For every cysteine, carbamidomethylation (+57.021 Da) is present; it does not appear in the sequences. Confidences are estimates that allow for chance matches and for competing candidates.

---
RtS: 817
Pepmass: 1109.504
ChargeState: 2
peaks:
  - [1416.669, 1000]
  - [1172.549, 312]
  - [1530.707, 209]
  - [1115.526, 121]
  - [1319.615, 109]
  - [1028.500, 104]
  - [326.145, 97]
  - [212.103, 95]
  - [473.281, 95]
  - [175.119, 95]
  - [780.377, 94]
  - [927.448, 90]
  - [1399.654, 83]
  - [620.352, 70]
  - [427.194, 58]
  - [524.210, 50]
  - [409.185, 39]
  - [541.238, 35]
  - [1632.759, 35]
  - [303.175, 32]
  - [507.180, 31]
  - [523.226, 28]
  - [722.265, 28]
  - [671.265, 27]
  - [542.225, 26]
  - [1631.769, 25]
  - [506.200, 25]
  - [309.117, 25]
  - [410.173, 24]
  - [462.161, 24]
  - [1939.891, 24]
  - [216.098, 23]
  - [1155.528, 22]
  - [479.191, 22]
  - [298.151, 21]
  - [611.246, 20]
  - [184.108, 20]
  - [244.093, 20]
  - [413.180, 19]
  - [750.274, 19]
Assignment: SSSPNNTNPFGSTFCFGLQR
How sure: 0.99
Mods: only the fixed ones; Chemical formula: C95H140N28O32S; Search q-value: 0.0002; Observed mass: 2216.993 Da; Order not shown by the fragments: S1-N6, G17-L18
Fragment annotation:
- y1, 175.119
- internal PN-CO, 184.108
- internal PN, 212.103
- internal NT, 216.098
- b3-H2O, 244.093
- y2, 303.175
- internal PNN, 326.145
- internal SPNN, 413.180
- internal PNNT, 427.194
- y4, 473.281
- internal PNNTN, 541.238
- y5, 620.352
- b7-NH3, 671.265
- y6, 780.377
- y7, 927.448
- y8, 1028.500
- y9, 1115.526
- y10-NH3, 1155.528
- y10, 1172.549
- y11, 1319.615
- y12-NH3, 1399.654
- y12, 1416.669
- y13, 1530.707
- y14, 1631.769
- y14 iso1, 1632.759
- y17-NH3, 1939.891

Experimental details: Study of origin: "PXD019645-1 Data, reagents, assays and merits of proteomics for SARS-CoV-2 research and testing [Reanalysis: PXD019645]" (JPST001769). The proteins were cleaved with trypsin. Spectra were acquired on Orbitrap Fusion Lumos.